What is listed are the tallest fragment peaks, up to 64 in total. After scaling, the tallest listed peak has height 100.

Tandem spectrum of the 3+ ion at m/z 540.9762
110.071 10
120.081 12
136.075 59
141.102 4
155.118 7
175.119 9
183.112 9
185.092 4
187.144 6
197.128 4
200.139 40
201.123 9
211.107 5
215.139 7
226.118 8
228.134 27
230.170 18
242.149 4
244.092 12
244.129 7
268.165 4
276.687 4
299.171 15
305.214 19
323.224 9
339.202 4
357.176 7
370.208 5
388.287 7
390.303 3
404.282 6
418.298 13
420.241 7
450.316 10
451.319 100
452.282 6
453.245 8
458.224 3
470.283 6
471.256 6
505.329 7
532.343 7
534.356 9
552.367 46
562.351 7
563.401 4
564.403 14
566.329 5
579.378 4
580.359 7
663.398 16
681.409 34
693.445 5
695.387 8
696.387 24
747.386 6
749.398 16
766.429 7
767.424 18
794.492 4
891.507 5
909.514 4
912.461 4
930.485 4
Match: NLAATLQDIETK[+304.2071] [very high]
Modified residues: a TMTpro tag on K12
Elemental formula: C64[13C]7H122N16[15N]2O24
Precursor mass error: +0.8 ppm
Share of listed intensity explained: 53%
Bonds covered: 9 of 11
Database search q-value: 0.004
Protein: Pleckstrin homology-like domain family B member 1 (Phldb1, Q6PDH0)
Protein positions: 1026-1037
Taxon: Mus musculus
Order taken from the database: N1-L2, L6-Q7
What each peak is:
110.071 10 ?
120.081 12 ?
136.075 59 ?
141.102 4 ?
155.118 7 ?
175.119 9 ?
183.112 9 ?
185.092 4 ?
187.144 6 internal-TL-CO
197.128 4 internal-TL-H2O
200.139 40 a2
201.123 9 ?
211.107 5 b2-NH3
215.139 7 internal-TL
226.118 8 internal-AAT-H2O
228.134 27 b2
230.170 18 ?
242.149 4 internal-LQ
244.092 12 internal-QD
244.129 7 internal-AAT
268.165 4 ?
276.687 4 y2(2+)
299.171 15 b3
305.214 19 tag ion
323.224 9 ?
339.202 4 ?
357.176 7 internal-LQD
370.208 5 b4
388.287 7 ?
390.303 3 ?
404.282 6 ?
418.298 13 ?
420.241 7 ?
450.316 10 ?
451.319 100 y1
452.282 6 ?
453.245 8 b5-H2O
458.224 3 internal-TLQD
470.283 6 ?
471.256 6 b5
505.329 7 ?
532.343 7 ?
534.356 9 y2-H2O
552.367 46 y2
562.351 7 ?
563.401 4 ?
564.403 14 ?
566.329 5 b6-H2O
579.378 4 ?
580.359 7 ?
663.398 16 y3-H2O
681.409 34 y3
693.445 5 ?
695.387 8 ?
696.387 24 ?
747.386 6 ?
749.398 16 ?
766.429 7 ?
767.424 18 ?
794.492 4 y4
891.507 5 y5-H2O
909.514 4 y5
912.461 4 ?
930.485 4 ?

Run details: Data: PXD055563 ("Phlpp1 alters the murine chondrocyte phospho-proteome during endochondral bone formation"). Species: Mus musculus. Sample details: material: chondrocytes; extract: total protein (unenriched); fraction: 07. The protease used was trypsin. Measured on Orbitrap Fusion Lumos.